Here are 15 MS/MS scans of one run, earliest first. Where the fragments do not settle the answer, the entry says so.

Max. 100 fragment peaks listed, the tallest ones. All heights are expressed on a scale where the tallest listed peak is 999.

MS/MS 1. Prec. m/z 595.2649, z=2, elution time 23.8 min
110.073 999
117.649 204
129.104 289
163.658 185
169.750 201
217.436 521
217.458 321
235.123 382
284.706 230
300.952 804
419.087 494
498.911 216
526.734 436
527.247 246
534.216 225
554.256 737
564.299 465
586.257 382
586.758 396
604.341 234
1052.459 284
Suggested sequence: HPEFNM[Oxidation]ENR, fairly high, 90%
Ions assigned:
110.07,imm(H)
235.12,b2
526.73,y8^2
586.26,prec-H2O^2
586.76,prec-H2O^2 isotope
1052.46,y8

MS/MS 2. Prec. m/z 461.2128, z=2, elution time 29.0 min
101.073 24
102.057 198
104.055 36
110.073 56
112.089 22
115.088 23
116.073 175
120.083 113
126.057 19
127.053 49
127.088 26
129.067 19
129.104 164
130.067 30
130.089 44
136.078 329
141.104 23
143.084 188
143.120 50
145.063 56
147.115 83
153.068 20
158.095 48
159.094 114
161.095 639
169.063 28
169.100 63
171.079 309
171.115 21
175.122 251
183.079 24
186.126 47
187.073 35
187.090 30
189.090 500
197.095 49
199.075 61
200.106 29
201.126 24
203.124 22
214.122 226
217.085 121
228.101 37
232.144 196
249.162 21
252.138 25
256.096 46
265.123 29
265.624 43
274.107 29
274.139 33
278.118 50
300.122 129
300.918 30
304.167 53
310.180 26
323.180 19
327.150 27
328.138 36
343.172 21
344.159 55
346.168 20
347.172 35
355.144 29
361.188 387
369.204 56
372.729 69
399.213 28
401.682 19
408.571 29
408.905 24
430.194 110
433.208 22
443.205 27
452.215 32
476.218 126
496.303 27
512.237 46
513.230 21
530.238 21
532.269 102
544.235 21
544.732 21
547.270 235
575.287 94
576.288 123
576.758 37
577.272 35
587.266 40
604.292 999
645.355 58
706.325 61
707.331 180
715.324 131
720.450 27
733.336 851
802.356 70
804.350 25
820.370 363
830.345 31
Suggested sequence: TSEGWGER, high, 99%
Ions assigned:
102.06,imm(E)
112.09,imm(R-NH3)
158.10,y1-NH3
159.09,imm(W)
161.10,a2
169.06,internal EG-H2O
171.08,b2-H2O
175.12,y1
187.07,internal EG
189.09,b2
199.08,internal SE-H2O
217.09,internal SE
256.10,internal SEG-H2O
265.62,y4-NH3^2
274.11,internal SEG
274.14,y4^2
300.12,b3-H2O
304.17,y2
344.16,y3-NH3
361.19,y3
401.68,y7-H2O^2
530.24,y4-NH3
547.27,y4
587.27,y5-NH3
604.29,y5
715.32,y6-H2O
733.34,y6
802.36,y7-H2O
820.37,y7
Another precursor seems to contribute: VNMVEDGR (2+, m/z 460.22): b2 214.12, y2 232.14, y3 347.17, y4 476.22, y5 575.29, y6 706.33

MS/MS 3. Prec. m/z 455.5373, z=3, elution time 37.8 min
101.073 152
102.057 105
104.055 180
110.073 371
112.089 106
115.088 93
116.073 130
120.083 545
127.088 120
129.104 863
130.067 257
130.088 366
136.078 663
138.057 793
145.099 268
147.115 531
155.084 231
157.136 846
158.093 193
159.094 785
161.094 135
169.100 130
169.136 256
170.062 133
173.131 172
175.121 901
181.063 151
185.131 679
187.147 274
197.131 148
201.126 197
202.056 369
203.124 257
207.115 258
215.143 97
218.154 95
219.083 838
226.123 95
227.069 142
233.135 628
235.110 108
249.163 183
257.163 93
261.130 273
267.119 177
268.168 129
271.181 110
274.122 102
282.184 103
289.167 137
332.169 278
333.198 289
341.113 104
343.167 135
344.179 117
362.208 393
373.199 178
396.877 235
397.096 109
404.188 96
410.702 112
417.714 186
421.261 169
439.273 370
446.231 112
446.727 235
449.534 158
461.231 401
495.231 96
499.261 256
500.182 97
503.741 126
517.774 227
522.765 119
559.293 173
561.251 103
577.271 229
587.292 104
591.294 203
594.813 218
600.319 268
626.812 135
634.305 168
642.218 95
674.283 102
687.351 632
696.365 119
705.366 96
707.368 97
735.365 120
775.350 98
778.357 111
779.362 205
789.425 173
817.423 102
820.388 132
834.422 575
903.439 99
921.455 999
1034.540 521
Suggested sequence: QDDWDKDEWK, high, 99%
Ions assigned:
101.07,a1
102.06,imm(E)
129.10,y1-H2O
130.09,y1-NH3
147.12,y1
159.09,imm(W)
227.07,b2-NH3
333.20,y2
341.11,b3-H2O
344.18,y5-H2O^2
410.70,y6^2
449.53,prec-H2O^3
495.23,y7-NH3^2
503.74,y7^2
561.25,y8^2
577.27,y4
642.22,b5-H2O
687.35,y5-H2O
705.37,y5
820.39,y6
Another precursor seems to contribute: IAM[Oxidation]LSFSTHGSAK (3+, m/z 455.91): b2 185.13, y2 218.15, b3 332.17, y4 362.21, y6 600.32, y8 834.42, y9 921.46, y10 1034.54

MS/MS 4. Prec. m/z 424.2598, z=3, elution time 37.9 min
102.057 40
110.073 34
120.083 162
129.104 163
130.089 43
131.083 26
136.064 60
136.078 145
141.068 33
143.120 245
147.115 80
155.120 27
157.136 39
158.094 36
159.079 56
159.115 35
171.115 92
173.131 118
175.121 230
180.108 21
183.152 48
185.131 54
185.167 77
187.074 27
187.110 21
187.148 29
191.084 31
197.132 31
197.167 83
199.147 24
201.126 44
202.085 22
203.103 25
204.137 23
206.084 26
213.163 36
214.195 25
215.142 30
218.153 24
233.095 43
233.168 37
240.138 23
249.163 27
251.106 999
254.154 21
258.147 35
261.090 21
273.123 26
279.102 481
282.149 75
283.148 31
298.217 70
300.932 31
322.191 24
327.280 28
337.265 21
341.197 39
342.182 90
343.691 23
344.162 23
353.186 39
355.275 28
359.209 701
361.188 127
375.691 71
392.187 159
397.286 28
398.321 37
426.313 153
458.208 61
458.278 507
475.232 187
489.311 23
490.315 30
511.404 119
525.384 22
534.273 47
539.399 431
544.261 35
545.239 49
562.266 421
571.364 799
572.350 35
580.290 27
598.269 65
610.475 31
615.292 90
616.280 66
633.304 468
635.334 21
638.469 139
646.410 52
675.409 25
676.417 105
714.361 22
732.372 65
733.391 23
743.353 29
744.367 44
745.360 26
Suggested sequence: KILAIVASNGER, high, 99%
Ions assigned:
102.06,imm(E)
158.09,y1-NH3
175.12,y1
214.20,a2
240.14,internal VAS-H2O
258.15,internal VAS
273.12,y5-NH3^2
298.22,internal ILA
327.28,a3
337.27,b3-H2O
344.16,y3-NH3
355.28,b3
361.19,y3
397.29,internal LAIV
398.32,a4
426.31,b4
458.21,y4-NH3
475.23,y4
511.40,a5
539.40,b5
545.24,y5-NH3
562.27,y5
610.48,a6
615.29,y6-H2O
616.28,y6-NH3
633.30,y6
638.47,b6
714.36,y7-H2O
732.37,y7

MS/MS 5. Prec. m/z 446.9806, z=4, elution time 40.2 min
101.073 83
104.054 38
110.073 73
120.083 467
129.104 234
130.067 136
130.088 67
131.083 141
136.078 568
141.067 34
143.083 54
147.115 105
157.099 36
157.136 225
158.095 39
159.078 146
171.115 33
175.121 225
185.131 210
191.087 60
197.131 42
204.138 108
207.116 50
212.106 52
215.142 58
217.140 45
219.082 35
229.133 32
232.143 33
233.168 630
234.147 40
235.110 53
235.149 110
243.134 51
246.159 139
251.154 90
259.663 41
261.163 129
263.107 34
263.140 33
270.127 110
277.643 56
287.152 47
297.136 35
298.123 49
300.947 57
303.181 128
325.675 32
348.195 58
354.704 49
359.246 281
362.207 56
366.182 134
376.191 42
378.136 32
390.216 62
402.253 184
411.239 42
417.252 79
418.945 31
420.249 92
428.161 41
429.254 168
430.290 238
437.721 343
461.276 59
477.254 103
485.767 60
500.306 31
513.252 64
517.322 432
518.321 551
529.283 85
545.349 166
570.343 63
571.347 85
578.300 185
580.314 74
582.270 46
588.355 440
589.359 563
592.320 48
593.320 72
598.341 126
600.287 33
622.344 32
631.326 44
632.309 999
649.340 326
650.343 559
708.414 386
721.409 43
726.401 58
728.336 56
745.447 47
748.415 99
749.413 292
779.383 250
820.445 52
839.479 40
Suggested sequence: LHDFSQSMLQHVQSK, fairly high, 90%
Ions assigned:
101.07,imm(Q)
104.05,imm(M)
110.07,imm(H)
120.08,imm(F)
129.10,y1-H2O
130.09,y1-NH3
147.12,y1
234.15,y2
251.15,b2
362.21,y3
366.18,b3
411.24,y7-H2O^2
420.25,y7^2
461.28,y4
477.25,y8-NH3^2
485.77,y8^2
513.25,b4
529.28,y9^2
582.27,b5-H2O
593.32,y10^2
598.34,y5
600.29,b5
726.40,y6
728.34,b6
839.48,y7
Another precursor seems to contribute: KGATAYGVASALAR (3+, m/z 445.92): y1 175.12, y2 246.16, y3 359.25, b5 429.25, y6 588.36, b6 592.32, b7 649.34

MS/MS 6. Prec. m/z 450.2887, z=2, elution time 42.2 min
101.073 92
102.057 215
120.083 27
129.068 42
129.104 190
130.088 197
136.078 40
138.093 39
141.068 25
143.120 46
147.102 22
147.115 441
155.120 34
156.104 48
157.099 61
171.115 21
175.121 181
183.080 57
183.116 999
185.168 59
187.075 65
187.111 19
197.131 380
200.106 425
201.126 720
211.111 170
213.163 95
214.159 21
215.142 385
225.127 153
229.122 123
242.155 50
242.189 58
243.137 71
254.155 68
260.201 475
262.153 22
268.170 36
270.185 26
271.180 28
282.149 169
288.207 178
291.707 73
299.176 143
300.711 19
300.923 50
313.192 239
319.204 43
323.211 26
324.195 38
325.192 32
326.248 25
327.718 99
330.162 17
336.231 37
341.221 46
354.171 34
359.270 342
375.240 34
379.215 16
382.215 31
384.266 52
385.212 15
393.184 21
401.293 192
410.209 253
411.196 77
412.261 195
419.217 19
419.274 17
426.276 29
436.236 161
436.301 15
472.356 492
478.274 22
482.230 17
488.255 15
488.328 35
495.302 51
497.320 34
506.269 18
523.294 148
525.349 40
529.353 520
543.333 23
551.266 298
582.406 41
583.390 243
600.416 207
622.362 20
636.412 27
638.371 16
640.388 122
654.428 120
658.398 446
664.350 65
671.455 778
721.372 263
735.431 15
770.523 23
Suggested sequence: EVAQIVLK, high, 99%
Ions assigned:
101.07,imm(Q)
102.06,a1
129.10,y1-H2O
130.09,y1-NH3
143.12,internal VA-CO
147.12,y1
171.12,internal VA
185.17,internal IV-CO
200.11,internal AQ
201.13,a2
211.11,b2-H2O
213.16,internal IV
214.16,internal QI-CO
229.12,b2
242.16,internal QI
242.19,y2-H2O
260.20,y2
282.15,b3-H2O
299.18,internal VAQ
300.71,y5^2
313.19,internal AQI
326.25,internal IVL
327.72,y6-NH3^2
336.23,y6^2
341.22,internal QIV
359.27,y3
410.21,b4-H2O
411.20,b4-NH3
412.26,internal VAQI
472.36,y4
523.29,b5-H2O
583.39,y5-NH3
600.42,y5
622.36,b6-H2O
654.43,y6-NH3
671.46,y6
770.52,y7

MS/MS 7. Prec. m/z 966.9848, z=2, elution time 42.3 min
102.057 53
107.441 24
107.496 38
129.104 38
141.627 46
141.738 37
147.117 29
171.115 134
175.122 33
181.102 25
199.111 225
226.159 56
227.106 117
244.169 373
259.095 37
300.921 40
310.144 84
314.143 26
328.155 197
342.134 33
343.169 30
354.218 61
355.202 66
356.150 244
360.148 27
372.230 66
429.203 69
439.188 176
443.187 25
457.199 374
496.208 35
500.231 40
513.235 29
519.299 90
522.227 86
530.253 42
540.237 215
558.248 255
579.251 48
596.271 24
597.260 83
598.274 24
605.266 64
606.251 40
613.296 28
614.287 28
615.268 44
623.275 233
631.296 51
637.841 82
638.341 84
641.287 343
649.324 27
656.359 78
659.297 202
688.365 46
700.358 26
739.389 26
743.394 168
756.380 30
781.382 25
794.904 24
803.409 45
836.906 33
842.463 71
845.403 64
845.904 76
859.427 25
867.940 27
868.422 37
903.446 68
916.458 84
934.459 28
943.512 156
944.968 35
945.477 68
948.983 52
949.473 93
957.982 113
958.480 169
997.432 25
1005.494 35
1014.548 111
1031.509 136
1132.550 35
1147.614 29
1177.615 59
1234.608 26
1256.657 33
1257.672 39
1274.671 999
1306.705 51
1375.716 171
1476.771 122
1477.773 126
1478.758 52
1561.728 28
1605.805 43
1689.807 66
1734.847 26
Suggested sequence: TPEETTPYATVSHFQPK, high, 99%
Ions assigned:
102.06,imm(E)
129.10,y1-H2O
147.12,y1
171.12,a2
181.10,b2-H2O
199.11,b2
226.16,y2-H2O
227.11,internal PE
244.17,y2
259.10,internal EE
310.14,b3-H2O
328.16,b3
342.13,internal EET-H2O
354.22,y3-H2O
355.20,y3-NH3
356.15,internal PEE
360.15,internal EET
372.23,y3
429.20,a4
439.19,b4-H2O
457.20,b4
500.23,internal SHFQ
519.30,y4
530.25,a5
540.24,b5-H2O
558.25,b5
637.84,y11^2
638.34,y11^2 isotope
641.29,b6-H2O
656.36,y5
659.30,b6
688.37,y12^2
743.39,y6
794.90,y14-NH3^2
803.41,y14^2
842.46,y7
845.40,b15^2
845.90,b15^2 isotope
859.43,y15-NH3^2
867.94,y15^2
916.46,y16^2
943.51,y8
957.98,prec-H2O^2
958.48,prec-H2O^2 isotope
1014.55,y9
1177.62,y10
1256.66,y11-H2O
1274.67,y11
1375.72,y12
1476.77,y13
1477.77,y13 isotope
1561.73,b14
1605.81,y14
1689.81,b15
1734.85,y15

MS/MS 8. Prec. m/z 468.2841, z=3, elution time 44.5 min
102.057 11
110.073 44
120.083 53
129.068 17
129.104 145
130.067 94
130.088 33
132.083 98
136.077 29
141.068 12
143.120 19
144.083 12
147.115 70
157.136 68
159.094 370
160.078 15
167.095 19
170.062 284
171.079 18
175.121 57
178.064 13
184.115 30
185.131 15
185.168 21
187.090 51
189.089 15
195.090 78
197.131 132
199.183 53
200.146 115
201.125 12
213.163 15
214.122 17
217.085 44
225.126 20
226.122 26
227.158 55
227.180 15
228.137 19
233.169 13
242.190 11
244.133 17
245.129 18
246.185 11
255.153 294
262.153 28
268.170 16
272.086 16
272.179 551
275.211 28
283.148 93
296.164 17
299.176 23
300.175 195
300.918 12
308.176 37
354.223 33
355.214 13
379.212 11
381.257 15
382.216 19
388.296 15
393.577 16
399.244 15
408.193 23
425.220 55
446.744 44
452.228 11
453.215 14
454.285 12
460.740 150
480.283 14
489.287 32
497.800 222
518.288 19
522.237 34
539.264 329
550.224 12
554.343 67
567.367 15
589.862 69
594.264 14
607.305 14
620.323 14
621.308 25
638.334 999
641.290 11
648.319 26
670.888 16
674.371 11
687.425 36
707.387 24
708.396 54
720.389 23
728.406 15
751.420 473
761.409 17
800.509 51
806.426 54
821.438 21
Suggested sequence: [Gln->pyro-Glu]-QLAIGHINNALKK, fairly high, 90%
Ions assigned:
110.07,imm(H)
129.10,y1-H2O
130.09,y1-NH3
147.12,y1
197.13,a2
225.13,b2
268.17,a3
275.21,y2
296.16,b3
388.30,y3
393.58,y11^3
489.29,y9-NH3^2
497.80,y9^2
554.34,y10^2
589.86,y11^2
687.43,y6
800.51,y7
Another precursor seems to contribute: WLVNYSR (2+, m/z 469.26): y1 175.12, y2 262.15, b2 300.18, b3 399.24, y3 425.22, y4 539.26, y5 638.33, y6 751.42

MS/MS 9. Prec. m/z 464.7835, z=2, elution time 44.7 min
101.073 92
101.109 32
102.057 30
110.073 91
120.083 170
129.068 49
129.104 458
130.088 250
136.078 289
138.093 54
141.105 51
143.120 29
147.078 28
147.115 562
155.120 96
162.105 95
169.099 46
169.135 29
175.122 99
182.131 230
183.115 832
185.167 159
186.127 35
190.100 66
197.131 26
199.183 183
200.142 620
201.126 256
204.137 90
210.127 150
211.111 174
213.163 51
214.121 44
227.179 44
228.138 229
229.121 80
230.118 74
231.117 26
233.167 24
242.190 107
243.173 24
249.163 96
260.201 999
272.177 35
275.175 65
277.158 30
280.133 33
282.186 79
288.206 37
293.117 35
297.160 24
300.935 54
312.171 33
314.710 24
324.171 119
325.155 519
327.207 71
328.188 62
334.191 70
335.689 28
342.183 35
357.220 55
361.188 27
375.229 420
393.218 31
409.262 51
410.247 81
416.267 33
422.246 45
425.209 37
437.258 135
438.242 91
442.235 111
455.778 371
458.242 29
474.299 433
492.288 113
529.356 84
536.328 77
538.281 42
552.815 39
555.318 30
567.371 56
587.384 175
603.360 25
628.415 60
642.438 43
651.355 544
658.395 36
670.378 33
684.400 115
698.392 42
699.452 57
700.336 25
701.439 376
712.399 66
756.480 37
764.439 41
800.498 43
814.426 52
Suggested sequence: QVNLVDLK, high, 99%
Ions assigned:
101.07,a1
101.11,imm(K)
129.10,y1-H2O
130.09,y1-NH3
147.12,y1
185.17,internal LV-CO
186.13,internal VN-CO
200.14,a2
201.13,internal DL-CO
210.13,b2-H2O
211.11,b2-NH3
213.16,internal LV
214.12,internal VN
228.14,b2
229.12,internal DL
242.19,y2-H2O
243.17,y2-NH3
260.20,y2
324.17,b3-H2O
325.16,b3-NH3
327.21,internal VNL
342.18,b3
357.22,y3-H2O
375.23,y3
437.26,b4-H2O
438.24,b4-NH3
442.24,internal NLVD
455.78,prec-H2O^2
474.30,y4
536.33,b5-H2O
587.38,y5
651.36,b6-H2O
684.40,y6-NH3
764.44,b7-H2O
800.50,y7

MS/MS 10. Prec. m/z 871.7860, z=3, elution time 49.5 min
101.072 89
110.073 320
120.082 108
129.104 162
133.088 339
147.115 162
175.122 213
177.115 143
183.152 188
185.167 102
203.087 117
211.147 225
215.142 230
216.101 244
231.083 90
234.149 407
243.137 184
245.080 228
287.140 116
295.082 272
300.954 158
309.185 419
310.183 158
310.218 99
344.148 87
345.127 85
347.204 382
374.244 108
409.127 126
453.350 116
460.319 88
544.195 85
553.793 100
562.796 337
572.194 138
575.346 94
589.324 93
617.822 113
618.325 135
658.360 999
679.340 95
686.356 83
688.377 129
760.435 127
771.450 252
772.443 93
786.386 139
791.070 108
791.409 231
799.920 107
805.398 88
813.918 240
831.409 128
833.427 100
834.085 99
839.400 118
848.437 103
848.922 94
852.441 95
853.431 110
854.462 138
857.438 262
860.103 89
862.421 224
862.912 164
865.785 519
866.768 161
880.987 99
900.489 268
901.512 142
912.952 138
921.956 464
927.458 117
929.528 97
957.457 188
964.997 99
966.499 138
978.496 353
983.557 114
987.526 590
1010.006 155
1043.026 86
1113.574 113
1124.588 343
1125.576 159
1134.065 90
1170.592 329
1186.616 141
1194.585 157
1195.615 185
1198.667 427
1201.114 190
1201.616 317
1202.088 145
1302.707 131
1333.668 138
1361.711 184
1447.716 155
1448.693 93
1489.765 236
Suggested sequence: LETLFRPFNNEQHSEIPVDATR, high, 99%
Ions assigned:
101.07,imm(Q)
110.07,imm(H)
120.08,imm(F)
175.12,y1
215.14,a2
243.14,b2
310.22,internal IPV
347.20,y3
553.79,y10-H2O^2
562.80,y10^2
617.82,y11-H2O^2
618.33,y11-H2O^2 isotope
658.36,y6
760.44,b6
771.45,y7
805.40,y14^2
813.92,b13^2
834.09,y21^3
848.44,b14-H2O^2
848.92,b14-NH3^2
857.44,b14^2
865.79,prec-H2O^3
900.49,y8
912.95,b15-H2O^2
921.96,b15^2
927.46,y16^2
978.50,b16^2
987.53,y9
1124.59,y10
1125.58,b19-NH3^2
1134.07,b19^2
1361.71,b11
1489.77,b12

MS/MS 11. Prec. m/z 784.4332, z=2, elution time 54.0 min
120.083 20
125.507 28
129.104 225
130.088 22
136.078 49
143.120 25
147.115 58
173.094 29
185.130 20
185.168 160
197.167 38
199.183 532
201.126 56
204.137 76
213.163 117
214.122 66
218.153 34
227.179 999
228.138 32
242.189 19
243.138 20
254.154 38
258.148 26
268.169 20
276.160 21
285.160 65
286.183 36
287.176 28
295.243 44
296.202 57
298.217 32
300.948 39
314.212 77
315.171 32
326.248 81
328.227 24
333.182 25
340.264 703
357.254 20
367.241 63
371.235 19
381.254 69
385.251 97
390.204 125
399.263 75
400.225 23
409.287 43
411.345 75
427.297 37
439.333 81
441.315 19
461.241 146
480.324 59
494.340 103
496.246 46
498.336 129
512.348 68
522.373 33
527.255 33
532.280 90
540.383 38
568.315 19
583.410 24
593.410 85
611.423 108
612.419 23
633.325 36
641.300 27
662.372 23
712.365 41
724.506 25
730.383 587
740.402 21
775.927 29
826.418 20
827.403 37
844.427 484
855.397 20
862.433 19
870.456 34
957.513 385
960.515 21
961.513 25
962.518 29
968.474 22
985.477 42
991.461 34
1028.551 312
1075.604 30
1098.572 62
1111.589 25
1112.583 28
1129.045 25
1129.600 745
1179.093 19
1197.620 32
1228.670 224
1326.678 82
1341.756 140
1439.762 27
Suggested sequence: KIEVLDNFLGYEK, fairly high, 90%
Ions assigned:
120.08,imm(F)
129.10,y1-H2O
130.09,y1-NH3
136.08,imm(Y)
147.12,y1
242.19,b2
258.15,y2-H2O
276.16,y2
371.24,b3
496.25,y4
775.93,prec-NH3^2
870.46,y7
985.48,y8
1098.57,y9
1326.68,y11
1439.76,y12
Another precursor seems to contribute: LILVTAINPTAAGEGK (2+, m/z 784.47): y2 204.14, b2 227.18, y3 333.18, b3 340.26, y4 390.20, b4 439.33, y5 461.24, y6 532.28, b5 540.38, b6 611.42, y7 633.33, b7 724.51, y8 730.38, y9 844.43, y10 957.51, y11 1028.55, y12 1129.60, y13 1228.67, y14 1341.76

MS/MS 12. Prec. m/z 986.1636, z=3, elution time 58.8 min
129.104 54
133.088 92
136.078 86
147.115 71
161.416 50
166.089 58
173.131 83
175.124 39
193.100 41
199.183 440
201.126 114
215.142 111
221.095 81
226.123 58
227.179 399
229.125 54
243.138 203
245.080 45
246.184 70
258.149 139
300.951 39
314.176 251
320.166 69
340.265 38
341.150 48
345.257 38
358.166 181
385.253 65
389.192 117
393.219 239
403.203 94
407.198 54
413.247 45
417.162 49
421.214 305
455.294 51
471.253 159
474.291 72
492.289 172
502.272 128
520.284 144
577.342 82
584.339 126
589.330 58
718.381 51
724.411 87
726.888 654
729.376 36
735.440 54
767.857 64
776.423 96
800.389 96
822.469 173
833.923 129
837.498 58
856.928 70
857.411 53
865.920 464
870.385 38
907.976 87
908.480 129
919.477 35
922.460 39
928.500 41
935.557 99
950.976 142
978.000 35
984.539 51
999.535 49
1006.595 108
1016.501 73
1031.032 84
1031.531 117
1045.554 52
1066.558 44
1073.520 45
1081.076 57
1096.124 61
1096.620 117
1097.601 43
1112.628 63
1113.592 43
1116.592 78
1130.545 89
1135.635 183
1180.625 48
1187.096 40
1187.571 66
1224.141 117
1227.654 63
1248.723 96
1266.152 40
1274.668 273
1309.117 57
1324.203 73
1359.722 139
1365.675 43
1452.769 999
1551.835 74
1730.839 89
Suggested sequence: LIIDELNNMGIPVTNHM[Oxidation]SMLDDEVVK, low, 45%; alternatively LIIDELNNMGIPVTNHMSM[Oxidation]LDDEVVK, low, 45%
Ions assigned for the leading candidate:
129.10,y1-H2O
147.12,y1
173.13,y3^2
199.18,a2
227.18,b2
246.18,y2
340.27,b3
345.26,y3
358.17,internal IDE
417.16,internal NNMG
455.29,b4
471.25,internal IIDE
584.34,b5
589.33,y5
767.86,y13^2
833.92,y15-CH4SO^2
856.93,y15-H2O^2
857.41,y15-NH3^2
865.92,y15^2
908.48,b8-NH3
922.46,y16^2
950.98,y17^2
1016.50,y18^2
1073.52,y19^2
1113.59,b10
1130.55,y20^2
1187.10,y21^2
1309.12,y23^2
1365.68,y24^2
1730.84,y15

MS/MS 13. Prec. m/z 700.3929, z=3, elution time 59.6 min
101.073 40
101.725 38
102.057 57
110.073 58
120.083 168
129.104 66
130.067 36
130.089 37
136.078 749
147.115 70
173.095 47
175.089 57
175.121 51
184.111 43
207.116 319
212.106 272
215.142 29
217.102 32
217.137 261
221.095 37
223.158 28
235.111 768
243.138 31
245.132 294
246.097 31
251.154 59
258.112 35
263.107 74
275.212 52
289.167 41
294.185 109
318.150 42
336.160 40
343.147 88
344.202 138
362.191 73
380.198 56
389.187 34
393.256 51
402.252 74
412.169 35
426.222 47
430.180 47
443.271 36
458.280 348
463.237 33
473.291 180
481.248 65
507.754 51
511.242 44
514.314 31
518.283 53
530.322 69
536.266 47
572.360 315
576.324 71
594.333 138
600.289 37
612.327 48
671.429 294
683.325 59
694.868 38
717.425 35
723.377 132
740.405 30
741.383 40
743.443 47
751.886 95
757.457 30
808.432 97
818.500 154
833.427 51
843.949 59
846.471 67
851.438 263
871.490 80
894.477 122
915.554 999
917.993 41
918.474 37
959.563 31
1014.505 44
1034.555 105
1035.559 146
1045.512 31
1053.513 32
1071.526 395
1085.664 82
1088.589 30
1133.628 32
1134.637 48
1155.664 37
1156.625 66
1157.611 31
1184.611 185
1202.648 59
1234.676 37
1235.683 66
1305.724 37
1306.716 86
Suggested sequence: HIETIEQYGLPFVVAINR, high, 99%
Ions assigned:
101.07,imm(Q)
102.06,imm(E)
110.07,imm(H)
120.08,imm(F)
136.08,imm(Y)
175.12,y1
215.14,internal TI
217.14,internal PF-CO
221.10,internal YG
223.16,a2
243.14,internal IE
245.13,internal PF
251.15,b2
258.11,internal EQ
289.17,y2
344.20,internal PFV
362.19,b6^2
380.20,b3
402.25,y3
426.22,b7^2
443.27,internal PFVV
458.28,y8^2
463.24,b4-H2O
473.29,y4
481.25,b4
507.75,b8^2
536.27,b9^2
572.36,y5
576.32,b5-H2O
594.33,b5
671.43,y6
723.38,b6
818.50,y7
833.43,b7-H2O
851.44,b7
915.55,y8
1014.51,b8
1053.51,b9-H2O
1071.53,b9
1085.66,y10
1184.61,b10

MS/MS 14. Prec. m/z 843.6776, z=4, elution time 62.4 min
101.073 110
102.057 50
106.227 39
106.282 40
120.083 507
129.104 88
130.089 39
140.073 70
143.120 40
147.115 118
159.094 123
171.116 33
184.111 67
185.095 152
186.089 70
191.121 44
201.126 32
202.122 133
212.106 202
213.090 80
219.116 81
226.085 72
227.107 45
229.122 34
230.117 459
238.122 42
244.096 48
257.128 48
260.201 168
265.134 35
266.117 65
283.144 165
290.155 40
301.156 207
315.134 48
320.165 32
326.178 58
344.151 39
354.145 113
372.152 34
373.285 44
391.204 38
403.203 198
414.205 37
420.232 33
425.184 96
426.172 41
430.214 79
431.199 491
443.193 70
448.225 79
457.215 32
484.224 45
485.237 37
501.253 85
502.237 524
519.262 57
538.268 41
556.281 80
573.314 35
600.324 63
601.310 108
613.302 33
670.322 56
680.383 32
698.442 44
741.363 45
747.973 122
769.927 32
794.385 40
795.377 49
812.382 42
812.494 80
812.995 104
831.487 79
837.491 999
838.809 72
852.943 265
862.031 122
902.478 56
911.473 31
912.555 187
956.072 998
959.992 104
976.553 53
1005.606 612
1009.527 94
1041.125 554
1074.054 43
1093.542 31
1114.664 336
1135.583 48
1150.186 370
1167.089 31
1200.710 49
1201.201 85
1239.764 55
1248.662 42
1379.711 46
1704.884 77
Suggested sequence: ENQALGQAVENAEVDVPEVMIEQETEMLKK, fairly high, 90%
Ions assigned:
101.07,imm(Q)
102.06,a1
129.10,y1-H2O
130.09,y1-NH3
147.12,y1
226.09,b2-H2O
244.10,b2
354.15,b3-H2O
425.18,b4-H2O
426.17,b4-NH3
443.19,b4
538.27,b5-H2O
556.28,b5
613.30,b6
741.36,b7
794.39,b8-H2O
795.38,b8-NH3
852.94,y14^2
902.48,y15^2
911.47,b9
959.99,y16^2
1009.53,y17^2
1074.05,y18^2
1135.58,y9
1248.66,y10
1379.71,y11
1704.88,y14

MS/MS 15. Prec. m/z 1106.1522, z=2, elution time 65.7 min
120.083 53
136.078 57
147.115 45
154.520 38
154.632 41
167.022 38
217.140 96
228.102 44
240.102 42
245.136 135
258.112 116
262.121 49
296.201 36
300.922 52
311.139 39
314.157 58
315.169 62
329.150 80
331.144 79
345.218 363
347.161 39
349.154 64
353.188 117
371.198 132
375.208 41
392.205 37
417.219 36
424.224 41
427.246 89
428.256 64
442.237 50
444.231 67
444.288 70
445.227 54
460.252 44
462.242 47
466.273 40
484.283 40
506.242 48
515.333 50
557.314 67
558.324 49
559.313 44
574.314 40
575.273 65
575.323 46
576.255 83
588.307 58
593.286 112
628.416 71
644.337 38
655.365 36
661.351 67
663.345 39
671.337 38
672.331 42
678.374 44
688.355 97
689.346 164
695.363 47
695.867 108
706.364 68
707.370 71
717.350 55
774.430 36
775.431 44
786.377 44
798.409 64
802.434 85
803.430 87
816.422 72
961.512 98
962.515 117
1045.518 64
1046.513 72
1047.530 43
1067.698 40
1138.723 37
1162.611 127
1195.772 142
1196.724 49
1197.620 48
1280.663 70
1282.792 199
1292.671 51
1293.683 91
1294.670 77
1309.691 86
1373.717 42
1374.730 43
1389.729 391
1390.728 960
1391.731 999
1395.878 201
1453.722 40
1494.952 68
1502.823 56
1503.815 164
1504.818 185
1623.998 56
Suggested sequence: ATSSIQEVLSGANIVILAVPTK, fairly high, 90%
Ions assigned:
147.12,y1
329.15,b4-H2O
345.22,y3
347.16,b4
442.24,b5-H2O
444.29,y4
460.25,b5
588.31,b6
628.42,y6
717.35,b7
798.41,b8-H2O
816.42,b8
1067.70,y10
1282.79,y13
1395.88,y14
1494.95,y15
1624.00,y16
Another precursor seems to contribute: MIFNSILPPSFPYLNEPTK (2+, m/z 1104.59): b2 245.14, b3 392.21, b5 593.29, y8 961.51, y11 1292.67, y12 1389.73

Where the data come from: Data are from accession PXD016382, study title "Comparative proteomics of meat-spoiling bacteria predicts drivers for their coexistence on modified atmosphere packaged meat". Proteins were proteolysed with trypsin. Instrument and fragmentation method: Q Exactive HF-X, HCD.